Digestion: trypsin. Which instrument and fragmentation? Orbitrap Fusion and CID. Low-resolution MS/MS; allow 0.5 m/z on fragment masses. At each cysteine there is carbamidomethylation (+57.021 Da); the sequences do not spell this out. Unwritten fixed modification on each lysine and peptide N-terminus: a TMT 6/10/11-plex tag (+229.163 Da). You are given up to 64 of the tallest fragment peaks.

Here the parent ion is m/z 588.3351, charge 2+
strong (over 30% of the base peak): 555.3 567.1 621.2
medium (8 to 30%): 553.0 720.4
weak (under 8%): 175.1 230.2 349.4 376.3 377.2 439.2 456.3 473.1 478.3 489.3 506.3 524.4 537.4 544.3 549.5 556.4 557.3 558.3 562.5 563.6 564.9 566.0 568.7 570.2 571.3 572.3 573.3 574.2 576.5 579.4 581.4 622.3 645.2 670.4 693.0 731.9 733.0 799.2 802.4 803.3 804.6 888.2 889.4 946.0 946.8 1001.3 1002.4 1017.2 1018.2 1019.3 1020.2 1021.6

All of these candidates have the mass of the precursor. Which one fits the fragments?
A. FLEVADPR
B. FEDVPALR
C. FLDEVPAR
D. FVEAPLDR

B fits best. Matched b and y ion counts: 5 for A, 11 for B, 5 for C and 5 for D.

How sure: 99%
Peak identities: 456.3 (y4) | 555.3 (y5) | 670.4 (y6) | 377.2 (b1) | 506.3 (b2) | 621.2 (b3) | 720.4 (b4) | 579.4 (precursor-H2O++) | 556.4 (y5 isotope) | 622.3 (b3 isotope)